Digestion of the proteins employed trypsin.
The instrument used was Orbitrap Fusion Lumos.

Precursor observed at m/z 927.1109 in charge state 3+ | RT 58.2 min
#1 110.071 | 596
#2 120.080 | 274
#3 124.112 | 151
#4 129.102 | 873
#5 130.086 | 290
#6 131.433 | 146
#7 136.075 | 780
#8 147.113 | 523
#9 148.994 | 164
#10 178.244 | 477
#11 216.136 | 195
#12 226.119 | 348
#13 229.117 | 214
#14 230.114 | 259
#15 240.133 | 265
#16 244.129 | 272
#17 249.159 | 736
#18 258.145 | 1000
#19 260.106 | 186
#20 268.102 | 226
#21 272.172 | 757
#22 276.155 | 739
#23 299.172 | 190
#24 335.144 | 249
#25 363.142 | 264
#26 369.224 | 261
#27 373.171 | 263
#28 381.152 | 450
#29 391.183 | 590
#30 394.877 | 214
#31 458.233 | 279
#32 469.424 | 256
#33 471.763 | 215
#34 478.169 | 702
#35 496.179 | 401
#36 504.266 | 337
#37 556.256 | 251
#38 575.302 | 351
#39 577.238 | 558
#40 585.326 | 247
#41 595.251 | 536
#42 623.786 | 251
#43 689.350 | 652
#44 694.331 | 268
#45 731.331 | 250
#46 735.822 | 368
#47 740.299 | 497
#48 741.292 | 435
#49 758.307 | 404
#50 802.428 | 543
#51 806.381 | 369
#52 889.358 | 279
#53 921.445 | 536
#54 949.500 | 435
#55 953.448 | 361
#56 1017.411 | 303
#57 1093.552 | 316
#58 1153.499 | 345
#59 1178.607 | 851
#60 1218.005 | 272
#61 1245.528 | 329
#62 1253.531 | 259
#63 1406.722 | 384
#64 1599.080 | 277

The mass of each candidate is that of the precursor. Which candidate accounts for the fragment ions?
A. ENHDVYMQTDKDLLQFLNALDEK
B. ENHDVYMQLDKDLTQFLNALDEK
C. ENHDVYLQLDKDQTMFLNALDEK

B, sequence ENHDVYMQLDKDLTQFLNALDEK. Ion matches (b and y): 14 for A, 17 for B and 12 for C.

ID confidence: 99%
Fragment matches: imm H (110.071) | imm F (120.080) | y(1)-H2O (129.102) | y(1)-NH3 (130.086) | imm Y (136.075) | y(1) (147.113) | int. DK-CO (216.136) | int. LD (229.117) | int. TQ (230.114) | int. DK (244.129) | y(2)-H2O (258.145) | int. MQ (260.106) | y(2) (276.155) | int. LNA (299.172) | b(3)-H2O (363.142) | y(3)-H2O (373.171) | b(3) (381.152) | y(3) (391.183) | b(4)-H2O (478.169) | b(4) (496.179) | y(4) (504.266) | y(5) (575.302) | b(5)-H2O (577.238) | b(5) (595.251) | y(6) (689.350) | b(12)-H2O^2 (735.822) | b(6)-H2O (740.299) | b(6)-NH3 (741.292) | b(6) (758.307) | y(7) (802.428) | b(7) (889.358) | precursor-NH3^3 (921.445) | y(8) (949.500) | b(8) (1017.411) | y(10) (1178.607) | b(10) (1245.528) | y(12) (1406.722)